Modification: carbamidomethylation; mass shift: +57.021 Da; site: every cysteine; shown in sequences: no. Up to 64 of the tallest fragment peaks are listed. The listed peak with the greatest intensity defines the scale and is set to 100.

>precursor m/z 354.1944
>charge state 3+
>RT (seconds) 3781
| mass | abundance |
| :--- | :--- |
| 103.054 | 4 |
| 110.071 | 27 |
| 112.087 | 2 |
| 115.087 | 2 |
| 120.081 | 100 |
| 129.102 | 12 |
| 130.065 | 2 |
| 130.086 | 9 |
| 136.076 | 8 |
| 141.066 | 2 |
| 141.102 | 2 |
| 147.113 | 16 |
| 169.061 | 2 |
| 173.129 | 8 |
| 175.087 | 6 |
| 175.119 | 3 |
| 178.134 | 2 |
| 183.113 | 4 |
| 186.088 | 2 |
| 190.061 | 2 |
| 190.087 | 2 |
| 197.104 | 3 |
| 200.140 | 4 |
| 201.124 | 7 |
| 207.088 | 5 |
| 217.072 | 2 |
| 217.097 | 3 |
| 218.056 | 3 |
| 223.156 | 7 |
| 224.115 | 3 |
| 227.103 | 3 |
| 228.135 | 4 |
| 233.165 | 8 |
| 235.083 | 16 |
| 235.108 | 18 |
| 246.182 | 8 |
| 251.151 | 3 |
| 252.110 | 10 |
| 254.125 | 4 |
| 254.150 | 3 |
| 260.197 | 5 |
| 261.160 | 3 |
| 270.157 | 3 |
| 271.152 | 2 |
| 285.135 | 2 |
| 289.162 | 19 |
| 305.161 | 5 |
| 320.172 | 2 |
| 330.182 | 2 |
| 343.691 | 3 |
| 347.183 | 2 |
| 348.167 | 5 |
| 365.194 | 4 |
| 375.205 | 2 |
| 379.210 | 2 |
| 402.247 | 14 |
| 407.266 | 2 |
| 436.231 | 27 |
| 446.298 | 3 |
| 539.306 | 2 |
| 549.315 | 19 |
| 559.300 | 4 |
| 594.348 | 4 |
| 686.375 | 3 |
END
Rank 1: FINHIGGRF, firm
Formula: C50H73N15O11
Error: -0.0 ppm
Explained intensity: 51%
Bond coverage: 5 of 8
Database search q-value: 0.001
Protein: Galactose-1-phosphate uridylyltransferase (galT, Q8RHC9)
Location: 501-509
Labelled peaks: 110.071 is imm. H, 112.087 is imm. R-NH3, 120.081 is imm. F, 200.140 is internal IN-CO, 223.156 is internal HI-CO, 224.115 is internal NH-CO, 228.135 is internal IN, 233.165 is a2, 251.151 is internal HI, 252.110 is internal NH, 261.160 is b2, 271.152 is internal GGR, 305.161 is y2-NH3, 343.691 is y6^2, 365.194 is internal INH, 375.205 is b3, 379.210 is y3, 436.231 is y4, 549.315 is y5, 686.375 is y6

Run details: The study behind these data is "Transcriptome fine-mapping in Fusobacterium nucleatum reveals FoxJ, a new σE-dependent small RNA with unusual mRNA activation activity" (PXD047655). Sample source (organism): Fusobacterium nucleatum subsp. nucleatum ATCC 23726. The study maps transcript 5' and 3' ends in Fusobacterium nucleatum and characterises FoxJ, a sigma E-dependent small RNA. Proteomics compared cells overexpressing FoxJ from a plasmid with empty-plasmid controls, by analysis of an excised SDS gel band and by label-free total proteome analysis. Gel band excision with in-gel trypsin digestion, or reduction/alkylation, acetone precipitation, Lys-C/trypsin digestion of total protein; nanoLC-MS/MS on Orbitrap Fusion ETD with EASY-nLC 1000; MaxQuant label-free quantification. Recorded for this sample: strain: ATCC 23726; material: cells; genome: NZ_CP028109.1. Peptides were generated by digestion with trypsin. These are HCD spectra acquired on Orbitrap Fusion.